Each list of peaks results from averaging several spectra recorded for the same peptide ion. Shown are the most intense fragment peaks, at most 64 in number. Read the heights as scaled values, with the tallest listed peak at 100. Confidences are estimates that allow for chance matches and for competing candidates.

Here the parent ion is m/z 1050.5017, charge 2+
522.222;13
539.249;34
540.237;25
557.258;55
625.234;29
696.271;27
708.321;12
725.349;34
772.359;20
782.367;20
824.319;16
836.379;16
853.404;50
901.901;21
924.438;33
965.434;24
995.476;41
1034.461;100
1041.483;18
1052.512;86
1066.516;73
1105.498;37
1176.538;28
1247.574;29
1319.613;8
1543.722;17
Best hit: GIQGSNPAGAAAAPLQASAC(cam)C(cam)K
Certainty: 0.99
Molecular formula: C85H142N28O30S2
Intensity explained: 85%
Cleavages seen: 11 of 21
Matched peaks: 625.23 (y5) | 696.27 (y6) | 824.32 (y7) | 1034.46 (y9) | 1105.50 (y10) | 1176.54 (y11) | 1247.57 (y12) | 1543.72 (y16) | 772.36 (y16(2+)) | 965.43 (y20(2+)) | 557.26 (b6) | 725.35 (b8) | 782.37 (b9) | 853.40 (b10) | 924.44 (b11) | 995.48 (b12) | 1066.52 (b13) | 539.25 (b6-H2O) | 540.24 (b6-NH3) | 708.32 (b8-NH3) | 836.38 (b10-NH3) | 1041.48 (prec-H2O(2+))

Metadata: Organism(s): Zea mays. Fragmentation technique: CID.